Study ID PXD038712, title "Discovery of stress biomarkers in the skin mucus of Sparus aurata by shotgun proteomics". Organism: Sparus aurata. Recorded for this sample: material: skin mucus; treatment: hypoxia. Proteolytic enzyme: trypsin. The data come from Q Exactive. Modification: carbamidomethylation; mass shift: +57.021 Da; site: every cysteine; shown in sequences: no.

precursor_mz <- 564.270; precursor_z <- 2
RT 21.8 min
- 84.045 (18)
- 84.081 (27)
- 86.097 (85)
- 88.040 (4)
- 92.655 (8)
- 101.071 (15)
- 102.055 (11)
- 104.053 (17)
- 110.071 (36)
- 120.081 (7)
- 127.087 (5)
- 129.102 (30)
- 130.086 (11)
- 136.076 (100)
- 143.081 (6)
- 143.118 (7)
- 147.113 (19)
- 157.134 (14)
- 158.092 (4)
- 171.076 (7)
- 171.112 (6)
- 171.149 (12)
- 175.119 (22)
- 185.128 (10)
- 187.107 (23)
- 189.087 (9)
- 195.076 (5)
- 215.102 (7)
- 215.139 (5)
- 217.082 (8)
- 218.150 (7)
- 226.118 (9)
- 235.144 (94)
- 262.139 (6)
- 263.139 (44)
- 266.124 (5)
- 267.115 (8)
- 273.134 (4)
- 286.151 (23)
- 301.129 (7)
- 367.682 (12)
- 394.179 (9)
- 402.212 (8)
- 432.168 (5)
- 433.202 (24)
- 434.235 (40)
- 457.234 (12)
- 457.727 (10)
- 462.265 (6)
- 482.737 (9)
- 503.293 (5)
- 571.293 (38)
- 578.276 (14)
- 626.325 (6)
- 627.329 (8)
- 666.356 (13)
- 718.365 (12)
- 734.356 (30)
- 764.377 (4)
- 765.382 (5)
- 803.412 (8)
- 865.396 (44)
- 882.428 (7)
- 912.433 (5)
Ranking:
1. YVMYHGTTR: secure, 99%
Modified residues: none
Share of listed intensity explained: 52%
Order taken from the database: G6-T8
Peaks accounted for:
104.053  immonium M
110.071  immonium H
136.076  immonium Y
158.092  y1-NH3
175.119  y1
235.144  a2
263.139  b2
273.134  int(YH-CO)
286.151  y5^2
301.129  int(YH)
367.682  y6^2
394.179  b3
432.168  int(MYH)
433.202  y7^2
434.235  y4
482.737  y8^2
571.293  y5
734.356  y6
865.396  y7